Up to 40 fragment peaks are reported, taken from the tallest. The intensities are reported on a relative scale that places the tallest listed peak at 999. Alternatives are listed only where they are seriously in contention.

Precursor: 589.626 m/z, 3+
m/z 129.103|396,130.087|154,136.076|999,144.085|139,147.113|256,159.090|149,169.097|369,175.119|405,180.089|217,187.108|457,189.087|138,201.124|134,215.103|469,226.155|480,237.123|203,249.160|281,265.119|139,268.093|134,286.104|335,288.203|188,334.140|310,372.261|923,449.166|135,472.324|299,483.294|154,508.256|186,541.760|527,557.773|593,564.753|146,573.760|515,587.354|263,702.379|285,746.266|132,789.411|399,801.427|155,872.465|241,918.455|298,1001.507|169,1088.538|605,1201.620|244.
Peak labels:
129.103 → y1-H2O+
130.087 → y1-NH3+
136.076 → immonium Y
147.113 → y1+
159.090 → immonium W
187.108 → a2+
215.103 → b2+
372.261 → y3+
483.294 → y4-H2O+
801.427 → y6+
872.465 → y7+
1001.507 → y8+
1088.538 → y9+
1201.620 → y10+
Putative peptide: VDSTYLSEANWEPKK (confident)
Monoisotopic mass: 1765.8523 Da; Matched intensity: 43%; Cleavages seen: 8 of 14; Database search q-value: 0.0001; From protein: PERMeable eggshell (perm-4, O44144); Species: Caenorhabditis elegans; Neutral mass: 1765.856 Da

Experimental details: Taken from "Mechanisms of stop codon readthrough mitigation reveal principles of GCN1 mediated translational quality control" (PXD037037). The study covers Caenorhabditis elegans and Homo sapiens. Proteolysis was carried out with trypsin. The fragmentation method was HCD, and the measurements were made on Q Exactive HF.